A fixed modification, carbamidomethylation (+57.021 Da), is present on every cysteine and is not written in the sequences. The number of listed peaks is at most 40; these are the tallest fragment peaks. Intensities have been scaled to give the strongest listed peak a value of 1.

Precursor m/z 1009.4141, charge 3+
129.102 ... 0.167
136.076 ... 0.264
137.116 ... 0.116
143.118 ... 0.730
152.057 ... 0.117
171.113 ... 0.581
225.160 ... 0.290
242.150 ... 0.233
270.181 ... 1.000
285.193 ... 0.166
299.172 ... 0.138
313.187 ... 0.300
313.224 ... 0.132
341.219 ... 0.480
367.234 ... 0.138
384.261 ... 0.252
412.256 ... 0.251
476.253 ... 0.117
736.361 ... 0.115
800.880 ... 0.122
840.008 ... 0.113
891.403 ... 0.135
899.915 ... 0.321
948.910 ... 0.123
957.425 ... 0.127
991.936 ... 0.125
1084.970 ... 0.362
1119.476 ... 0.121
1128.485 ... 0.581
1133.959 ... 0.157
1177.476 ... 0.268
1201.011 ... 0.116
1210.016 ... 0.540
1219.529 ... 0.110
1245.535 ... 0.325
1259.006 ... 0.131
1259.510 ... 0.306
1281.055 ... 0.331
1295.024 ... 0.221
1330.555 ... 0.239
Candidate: unassigned
Neutral mass: 3025.220 Da

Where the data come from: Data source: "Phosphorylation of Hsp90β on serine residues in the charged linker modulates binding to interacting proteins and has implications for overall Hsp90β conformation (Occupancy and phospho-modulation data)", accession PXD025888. The sample analysed here came from Homo sapiens. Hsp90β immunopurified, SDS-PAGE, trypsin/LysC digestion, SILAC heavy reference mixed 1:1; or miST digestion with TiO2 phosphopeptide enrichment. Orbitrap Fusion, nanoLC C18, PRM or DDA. Instrument | Orbitrap Fusion.